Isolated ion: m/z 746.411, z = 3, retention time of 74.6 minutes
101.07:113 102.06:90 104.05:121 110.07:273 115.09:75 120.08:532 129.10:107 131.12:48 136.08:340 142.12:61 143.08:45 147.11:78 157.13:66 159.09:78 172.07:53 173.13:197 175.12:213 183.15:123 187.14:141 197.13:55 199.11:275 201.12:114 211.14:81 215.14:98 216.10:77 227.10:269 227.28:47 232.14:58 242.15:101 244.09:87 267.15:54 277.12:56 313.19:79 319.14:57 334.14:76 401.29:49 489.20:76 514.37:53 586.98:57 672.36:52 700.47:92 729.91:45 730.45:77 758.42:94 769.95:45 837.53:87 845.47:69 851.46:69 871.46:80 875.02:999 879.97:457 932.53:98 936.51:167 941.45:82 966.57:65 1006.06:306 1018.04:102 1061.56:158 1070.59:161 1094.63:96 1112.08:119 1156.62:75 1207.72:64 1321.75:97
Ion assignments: y15^2 at 875.02 | imm. F at 120.08 | y17^2 at 1006.06 | a2 at 199.11 | b2 at 227.10 | y1 at 175.12 | int. TV-CO at 173.13 | y18^2 at 1070.59 | int. LT-CO at 187.14 | int. PI-CO at 183.15 | int. TV at 201.12 | int. LT at 215.14 | y16^2 at 932.53 | imm. E at 102.06 | int. PI at 211.14 | y6 at 730.45 | b4 at 489.20 | y10 at 1156.62 | y7 at 845.47 | int. EF at 277.12 | int. PV at 197.13 | y13^2 at 769.95
Candidate sequences:
1) PEFDPILLRPVDDLELTVR	99%
PTMs: none | Matched intensity: 50% | Cleavages seen: 9 of 18 | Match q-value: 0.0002 | Precursor neutral mass: 2236.211 Da | Order not fixed by the main ion series: P5-I6, L7-R9, P10-D12, L14-V18

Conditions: The protease used was trypsin. Fragmentation was carried out by HCD.